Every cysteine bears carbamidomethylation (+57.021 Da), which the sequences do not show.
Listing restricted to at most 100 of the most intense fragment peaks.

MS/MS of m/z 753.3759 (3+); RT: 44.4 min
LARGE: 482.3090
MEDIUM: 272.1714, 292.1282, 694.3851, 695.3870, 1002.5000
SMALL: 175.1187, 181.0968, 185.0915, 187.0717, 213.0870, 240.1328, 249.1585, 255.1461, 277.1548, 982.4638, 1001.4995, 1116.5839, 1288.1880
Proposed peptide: YQYLGENIYIGSYPDPIPR
Confidence in the match: 90%
Also possible: none found
Precursor error: +0.1 ppm; Bonds covered: 6 of 18; Precursor neutral mass: 2257.106 Da
Peak annotations: 175.1187: y1, 185.0915: internal PD-28, 187.0717: internal GE, 213.0870: internal PD, 249.1585: internal YL-28, 255.1461: y2-17, 272.1714: y2, 277.1548: internal YL, 292.1282: b2, 482.3090: y4, 694.3851: y6, 1001.4995: y9

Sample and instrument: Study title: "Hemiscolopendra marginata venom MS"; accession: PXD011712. The sample originates from Hemiscolopendra marginata. Sample details: material: whole venom; treatment: spiked with E. coli protein standards. The proteins underwent trypsin digestion. The data come from Q Exactive.